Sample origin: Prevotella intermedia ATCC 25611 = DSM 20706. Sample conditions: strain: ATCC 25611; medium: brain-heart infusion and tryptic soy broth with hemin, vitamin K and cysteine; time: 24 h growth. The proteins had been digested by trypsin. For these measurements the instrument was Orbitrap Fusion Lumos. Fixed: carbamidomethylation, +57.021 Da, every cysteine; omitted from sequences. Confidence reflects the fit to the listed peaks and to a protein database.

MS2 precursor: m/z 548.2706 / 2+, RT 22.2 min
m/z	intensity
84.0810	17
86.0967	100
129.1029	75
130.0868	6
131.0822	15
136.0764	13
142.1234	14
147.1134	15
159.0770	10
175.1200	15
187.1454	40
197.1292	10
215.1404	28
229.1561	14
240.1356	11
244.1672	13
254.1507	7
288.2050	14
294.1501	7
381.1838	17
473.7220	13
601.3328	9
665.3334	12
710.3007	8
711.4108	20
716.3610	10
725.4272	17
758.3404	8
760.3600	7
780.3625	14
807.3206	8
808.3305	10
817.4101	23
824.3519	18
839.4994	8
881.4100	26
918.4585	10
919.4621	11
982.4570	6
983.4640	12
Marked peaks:
* 147.1134 = y_1
* 294.1501 = y_2
* 381.1838 = y_3
* 665.3334 = y_6
* 780.3625 = y_7
* 881.4100 = y_8
* 982.4570 = y_9
* 215.1404 = b_2
* 129.1029 = y_1-18
* 130.0868 = y_1-17
* 601.3328 = y_6-64
* 716.3610 = y_7-64
* 817.4101 = y_8-64
* 918.4585 = y_9-64
* 197.1292 = b_2-18
* 187.1454 = a_2
* 84.0810 = imm K-17
* 86.0967 = imm L/I
* 919.4621 = y_9-64 13C
Possible identities:
1. ITTDGNLSM[+15.9949]K - 99%
Calculated mass: 1094.5278 Da
Precursor error: -1.0 ppm
Cleavages seen: 7 of 9
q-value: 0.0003
Observed mass: 1094.527 Da